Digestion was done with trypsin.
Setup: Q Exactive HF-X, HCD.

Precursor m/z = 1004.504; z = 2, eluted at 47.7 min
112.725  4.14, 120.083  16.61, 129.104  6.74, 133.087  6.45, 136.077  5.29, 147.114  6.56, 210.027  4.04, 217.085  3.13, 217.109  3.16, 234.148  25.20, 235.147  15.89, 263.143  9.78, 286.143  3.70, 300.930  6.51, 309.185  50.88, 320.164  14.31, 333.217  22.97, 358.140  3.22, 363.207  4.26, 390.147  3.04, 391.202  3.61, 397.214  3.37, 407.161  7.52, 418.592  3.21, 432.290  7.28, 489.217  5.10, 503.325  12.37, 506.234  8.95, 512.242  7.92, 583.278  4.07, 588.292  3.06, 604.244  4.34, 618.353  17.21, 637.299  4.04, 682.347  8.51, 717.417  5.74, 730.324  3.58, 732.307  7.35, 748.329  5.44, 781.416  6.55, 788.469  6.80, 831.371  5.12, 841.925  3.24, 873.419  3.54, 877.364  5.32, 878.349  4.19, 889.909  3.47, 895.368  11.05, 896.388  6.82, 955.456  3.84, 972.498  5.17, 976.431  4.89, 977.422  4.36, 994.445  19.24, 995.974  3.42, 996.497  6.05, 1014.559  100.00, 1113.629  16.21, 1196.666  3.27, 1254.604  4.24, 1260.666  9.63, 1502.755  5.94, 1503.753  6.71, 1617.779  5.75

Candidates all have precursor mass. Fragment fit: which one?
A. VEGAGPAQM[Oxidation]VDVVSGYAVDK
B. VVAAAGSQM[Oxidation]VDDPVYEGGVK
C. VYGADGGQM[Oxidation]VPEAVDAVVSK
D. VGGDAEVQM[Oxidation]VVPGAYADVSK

C
Ion types: b and y; matched: 2 for A, 1 for B, 19 for C and 4 for D.

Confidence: confident
Ions assigned: 147.114 (y1); 234.148 (y2); 333.217 (y3); 432.290 (y4); 503.325 (y5); 618.353 (y6); 717.417 (y7); 788.469 (y8); 1014.559 (y10); 1113.629 (y11); 1260.666 (y12); 1502.755 (y15); 1617.779 (y16); 263.143 (b2); 320.164 (b3); 391.202 (b4); 506.234 (b5); 748.329 (b8); 895.368 (b9); 994.445 (b10); 129.104 (y1-H2O); 1196.666 (y12-CH4SO); 730.324 (b8-H2O); 831.371 (b9-CH4SO); 877.364 (b9-H2O); 878.349 (b9-NH3); 976.431 (b10-H2O); 977.422 (b10-NH3); 235.147 (a2); 363.207 (a4); 972.498 (parent-CH4SO²⁺); 995.974 (parent-NH3²⁺); 286.143 (AVD internal); 358.140 (DGGQ internal); 390.147 (GGQM[Oxidation] internal); 397.214 (VPEA internal); 407.161 (YGAD internal); 512.242 (PEAVD internal); 583.278 (PEAVDA internal); 136.077 (imm Y); 1503.753 (y15 M+1)